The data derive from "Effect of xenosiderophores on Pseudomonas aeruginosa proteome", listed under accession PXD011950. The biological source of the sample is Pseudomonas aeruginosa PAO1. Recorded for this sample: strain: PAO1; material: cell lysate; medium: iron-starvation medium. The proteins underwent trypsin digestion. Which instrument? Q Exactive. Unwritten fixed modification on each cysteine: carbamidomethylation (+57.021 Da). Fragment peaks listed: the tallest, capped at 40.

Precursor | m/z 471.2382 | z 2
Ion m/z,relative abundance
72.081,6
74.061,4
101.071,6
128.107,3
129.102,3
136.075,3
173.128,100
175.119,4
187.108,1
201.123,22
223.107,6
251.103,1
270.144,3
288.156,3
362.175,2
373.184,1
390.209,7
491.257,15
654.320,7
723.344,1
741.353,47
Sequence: TVSYTGSAR
Confidence: very high, 99%
Calculated mass: 940.4614 Da | Backbone bonds with an ion: 5 of 8 | From protein: LPS-assembly lipoprotein LptE (lptE, Q9HX32) | Precursor neutral mass: 940.462 Da | Residues whose order the peaks leave open: T1-V2, G6-A8
Peak annotations: 72.08 (immonium V); 74.06 (a1); 136.08 (immonium Y); 173.13 (a2); 175.12 (y1); 187.11 (internal VS); 201.12 (b2); 223.11 (internal SY-CO); 251.10 (internal SY); 270.14 (b3-H2O); 288.16 (b3); 362.18 (y7-H2O++); 373.18 (y4-NH3); 390.21 (y4); 491.26 (y5); 654.32 (y6); 723.34 (y7-H2O); 741.35 (y7)